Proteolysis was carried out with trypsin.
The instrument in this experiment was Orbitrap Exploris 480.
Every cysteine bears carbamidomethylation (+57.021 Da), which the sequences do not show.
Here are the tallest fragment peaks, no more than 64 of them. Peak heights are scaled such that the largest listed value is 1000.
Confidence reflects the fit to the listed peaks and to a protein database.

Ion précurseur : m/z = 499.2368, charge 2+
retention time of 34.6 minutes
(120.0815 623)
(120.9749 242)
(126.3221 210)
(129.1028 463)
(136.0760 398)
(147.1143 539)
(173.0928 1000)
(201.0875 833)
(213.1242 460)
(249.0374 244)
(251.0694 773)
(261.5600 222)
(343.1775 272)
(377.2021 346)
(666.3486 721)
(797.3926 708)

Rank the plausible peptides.
AEMAAFTEK
Probability: 99%
Also possible: none

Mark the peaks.
| m/z | ion |
|---|---|
| 120.0815 | Imm-F |
| 129.1028 | y1-H2O |
| 147.1143 | y1 |
| 173.0928 | a2 |
| 201.0875 | b2 |
| 377.2021 | y3 |
| 666.3486 | y6 |
| 797.3926 | y7 |

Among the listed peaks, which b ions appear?
b2.

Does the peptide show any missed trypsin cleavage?
It has none.

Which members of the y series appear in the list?
y1, y3, y6 and y7.

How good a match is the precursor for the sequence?
Calc. m/z 499.2366, error +0.4 ppm.